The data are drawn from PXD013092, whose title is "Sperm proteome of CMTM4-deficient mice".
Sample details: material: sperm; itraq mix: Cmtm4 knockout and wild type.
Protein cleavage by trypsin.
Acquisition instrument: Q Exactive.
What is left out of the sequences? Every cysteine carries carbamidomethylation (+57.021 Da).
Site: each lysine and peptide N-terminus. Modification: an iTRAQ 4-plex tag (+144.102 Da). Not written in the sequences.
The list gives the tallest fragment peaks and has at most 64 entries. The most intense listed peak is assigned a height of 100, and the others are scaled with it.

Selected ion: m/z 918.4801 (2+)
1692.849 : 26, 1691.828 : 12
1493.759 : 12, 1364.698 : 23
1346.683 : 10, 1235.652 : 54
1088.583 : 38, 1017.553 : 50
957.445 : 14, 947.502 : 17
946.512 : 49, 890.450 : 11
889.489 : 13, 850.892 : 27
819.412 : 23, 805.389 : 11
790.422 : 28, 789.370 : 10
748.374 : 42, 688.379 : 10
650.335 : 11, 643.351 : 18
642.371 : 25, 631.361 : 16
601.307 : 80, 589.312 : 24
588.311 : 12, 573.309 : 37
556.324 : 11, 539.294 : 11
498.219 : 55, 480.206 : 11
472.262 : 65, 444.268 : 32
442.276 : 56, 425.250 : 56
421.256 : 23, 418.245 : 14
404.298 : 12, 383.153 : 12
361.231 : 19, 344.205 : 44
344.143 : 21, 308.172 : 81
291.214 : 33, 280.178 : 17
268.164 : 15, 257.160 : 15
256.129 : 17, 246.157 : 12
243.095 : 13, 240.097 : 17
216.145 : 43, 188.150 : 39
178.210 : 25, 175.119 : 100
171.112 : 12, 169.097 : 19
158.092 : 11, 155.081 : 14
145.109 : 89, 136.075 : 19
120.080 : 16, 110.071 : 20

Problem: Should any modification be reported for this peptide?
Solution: No.

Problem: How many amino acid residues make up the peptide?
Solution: The peptide has 16 residues.

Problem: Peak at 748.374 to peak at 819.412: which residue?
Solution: The peaks are 71.038 apart, matching alanine (A) with residue mass 71.037.

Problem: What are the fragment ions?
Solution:
m/z 175.119: y1
m/z 442.276: y4
m/z 556.324: y5
m/z 643.351: y6
m/z 790.422: y7
m/z 889.489: y8
m/z 946.512: y9
m/z 1017.553: y10
m/z 1088.583: y11
m/z 1235.652: y12
m/z 1364.698: y13
m/z 216.145: b1
m/z 344.205: b2
m/z 472.262: b3
m/z 601.307: b4
m/z 748.374: b5
m/z 819.412: b6
m/z 890.450: b7
m/z 158.092: y1-NH3
m/z 257.160: y2-NH3
m/z 425.250: y4-NH3
m/z 539.294: y5-NH3
m/z 1346.683: y13-H2O
m/z 188.150: a1
m/z 444.268: a3
m/z 573.309: a4
m/z 169.097: internal PA
m/z 171.112: internal AV
m/z 268.164: internal PAV
m/z 120.080: Imm-F
m/z 145.109: tag ion

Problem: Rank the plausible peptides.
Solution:
1) AQQEFAAGVFSNPAVR - secure, 99%

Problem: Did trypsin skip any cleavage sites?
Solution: It has none.

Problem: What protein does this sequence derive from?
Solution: Secretory carrier-associated membrane protein 3 (Scamp3, O35609), residues 316 to 331; number of other genes with the same peptide: 1.

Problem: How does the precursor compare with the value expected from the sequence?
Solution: Calculated m/z: 918.4797; error: +0.5 ppm.

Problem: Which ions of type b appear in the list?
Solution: b1, b2, b3, b4, b5, b6 and b7.